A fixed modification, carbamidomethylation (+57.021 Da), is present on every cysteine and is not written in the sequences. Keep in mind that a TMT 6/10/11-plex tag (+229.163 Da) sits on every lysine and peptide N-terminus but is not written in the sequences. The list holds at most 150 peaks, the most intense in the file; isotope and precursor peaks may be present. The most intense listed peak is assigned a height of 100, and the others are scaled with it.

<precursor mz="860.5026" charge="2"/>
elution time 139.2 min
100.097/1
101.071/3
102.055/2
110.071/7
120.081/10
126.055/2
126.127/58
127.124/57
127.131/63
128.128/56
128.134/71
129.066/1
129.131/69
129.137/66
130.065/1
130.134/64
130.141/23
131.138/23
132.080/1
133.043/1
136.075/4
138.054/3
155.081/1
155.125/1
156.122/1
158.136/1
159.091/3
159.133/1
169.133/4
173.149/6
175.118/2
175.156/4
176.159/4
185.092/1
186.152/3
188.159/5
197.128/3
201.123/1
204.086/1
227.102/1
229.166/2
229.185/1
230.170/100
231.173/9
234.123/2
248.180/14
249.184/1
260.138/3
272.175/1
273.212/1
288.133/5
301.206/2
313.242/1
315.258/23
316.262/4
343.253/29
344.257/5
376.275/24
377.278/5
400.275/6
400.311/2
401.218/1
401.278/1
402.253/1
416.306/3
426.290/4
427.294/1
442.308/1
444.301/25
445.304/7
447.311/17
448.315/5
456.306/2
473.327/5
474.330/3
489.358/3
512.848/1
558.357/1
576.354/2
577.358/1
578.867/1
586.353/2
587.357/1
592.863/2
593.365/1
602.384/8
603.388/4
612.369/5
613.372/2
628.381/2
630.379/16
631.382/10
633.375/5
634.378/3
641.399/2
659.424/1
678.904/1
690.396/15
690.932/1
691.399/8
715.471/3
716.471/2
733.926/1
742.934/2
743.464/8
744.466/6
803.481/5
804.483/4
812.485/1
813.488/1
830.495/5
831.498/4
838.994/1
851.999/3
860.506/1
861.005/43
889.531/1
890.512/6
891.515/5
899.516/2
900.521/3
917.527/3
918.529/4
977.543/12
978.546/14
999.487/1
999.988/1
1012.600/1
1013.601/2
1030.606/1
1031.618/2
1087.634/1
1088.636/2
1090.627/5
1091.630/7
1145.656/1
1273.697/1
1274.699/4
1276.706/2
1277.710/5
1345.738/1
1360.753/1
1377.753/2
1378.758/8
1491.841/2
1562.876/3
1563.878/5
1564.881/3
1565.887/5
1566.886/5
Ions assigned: y1 = 376.275 | y2 = 447.311 | y3 = 576.354 | y4 = 633.375 | y5 = 690.396 | y6 = 803.481 | y7 = 890.512 | y8 = 977.543 | y9 = 1090.627 | y10 = 1276.706 | y11 = 1377.753 | b1 = 343.253 | b2 = 444.301 | b3 = 630.379 | b4 = 743.464 | b5 = 830.495 | b6 = 917.527 | b7 = 1030.606 | b8 = 1087.634 | b10 = 1273.697 | b2-H2O = 426.290 | b3-H2O = 612.369 | b5-H2O = 812.485 | b6-H2O = 899.516 | b7-H2O = 1012.600 | a1 = 315.258 | a2 = 416.306 | a3 = 602.384 | a4 = 715.471 | a6 = 889.531 | precursor++ = 860.506 | int. IS = 201.123 | int. TW-CO = 260.138 | int. TW = 288.133 | int. TWI = 401.218 | immonium E = 102.055 | immonium W = 159.091 | intact tag = 230.170 | tag reporter = 126.127 | tag reporter = 127.124 | tag reporter = 127.131 | tag reporter = 128.128 | tag reporter = 128.134 | tag reporter = 129.131 | tag reporter = 129.137 | tag reporter = 130.134 | tag reporter = 130.141 | tag reporter = 131.138 | intact tag 13C = 231.173 | a1 13C = 316.262 | b1 13C = 344.257 | y1 13C = 377.278 | b2-H2O 13C = 427.294 | b2 13C = 445.304 | y2 13C = 448.315 | y3 13C = 577.358 | a3 13C = 603.388 | b3-H2O 13C = 613.372 | b3 13C = 631.382 | y4 13C = 634.378 | y5 13C = 691.399 | a4 13C = 716.471 | b4 13C = 744.466 | y6 13C = 804.483 | b5-H2O 13C = 813.488 | b5 13C = 831.498 | y7 13C = 891.515 | b6 13C = 918.529 | y8 13C = 978.546
Peptide call: ITWISSLGGEAK (0.99)
Precursor mass error: -3.8 ppm
Cleavages seen: 11 of 11
Protein: Nectin-2 (Nectin2, P32507)
Protein's organism: Mus musculus
Neutral mass: 1718.991 Da
Order not fixed by the main ion series: none

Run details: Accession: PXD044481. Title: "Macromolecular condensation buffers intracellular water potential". Species: Mus musculus. Enzymatic digestion was performed using trypsin. Recorded with HCD fragmentation (instrument: Q Exactive).